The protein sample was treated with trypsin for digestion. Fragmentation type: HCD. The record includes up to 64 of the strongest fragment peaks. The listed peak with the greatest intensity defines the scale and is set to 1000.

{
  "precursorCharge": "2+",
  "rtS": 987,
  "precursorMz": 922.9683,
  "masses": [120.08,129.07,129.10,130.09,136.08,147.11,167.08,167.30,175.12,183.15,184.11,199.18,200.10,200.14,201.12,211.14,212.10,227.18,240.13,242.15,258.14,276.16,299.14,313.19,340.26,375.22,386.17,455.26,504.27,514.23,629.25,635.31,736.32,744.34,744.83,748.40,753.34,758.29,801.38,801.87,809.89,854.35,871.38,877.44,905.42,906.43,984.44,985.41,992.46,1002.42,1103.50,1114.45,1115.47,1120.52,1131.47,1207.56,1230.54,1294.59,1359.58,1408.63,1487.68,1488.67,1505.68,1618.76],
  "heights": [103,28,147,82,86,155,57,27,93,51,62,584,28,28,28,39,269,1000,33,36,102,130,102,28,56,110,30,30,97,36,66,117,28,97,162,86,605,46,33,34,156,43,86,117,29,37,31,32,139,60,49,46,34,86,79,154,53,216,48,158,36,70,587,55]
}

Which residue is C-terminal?
Lysine, i.e. K.

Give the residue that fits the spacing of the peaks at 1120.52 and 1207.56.
They sit 87.04 apart, and that matches serine (S) (residue mass 87.03).

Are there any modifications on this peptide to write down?
No reportable modification.

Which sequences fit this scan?
* ILLPNSSQDELMEVEK: 99%

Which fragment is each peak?
* 129.10 = y1-H2O
* 130.09 = y1-NH3
* 147.11 = y1
* 183.15 = LP-CO internal
* 184.11 = PN-CO internal
* 199.18 = a2
* 211.14 = LP internal
* 212.10 = PN internal
* 227.18 = b2
* 258.14 = y2-H2O
* 276.16 = y2
* 299.14 = PNS internal
* 340.26 = b3
* 375.22 = y3
* 386.17 = PNSS internal
* 504.27 = y4
* 514.23 = PNSSQ internal
* 629.25 = PNSSQD internal
* 635.31 = y5
* 744.34 = y13-H2O++
* 744.83 = y13-NH3++
* 748.40 = y6
* 753.34 = y13++
* 809.89 = y14++
* 877.44 = y7
* 992.46 = y8
* 1103.50 = y9-NH3
* 1120.52 = y9
* 1207.56 = y10
* 1294.59 = y11
* 1408.63 = y12
* 1487.68 = y13-H2O
* 1505.68 = y13
* 1618.76 = y14

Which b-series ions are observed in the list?
b2 and b3.

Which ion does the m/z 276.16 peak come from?
For m/z 276.16, the assignment is y2: the last 2 residues (EK), charge 1+.

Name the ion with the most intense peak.
Ion: b2. m/z: 227.18. Corresponds to the first 2 residues (IL), charge 1+.

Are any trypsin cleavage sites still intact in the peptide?
Zero.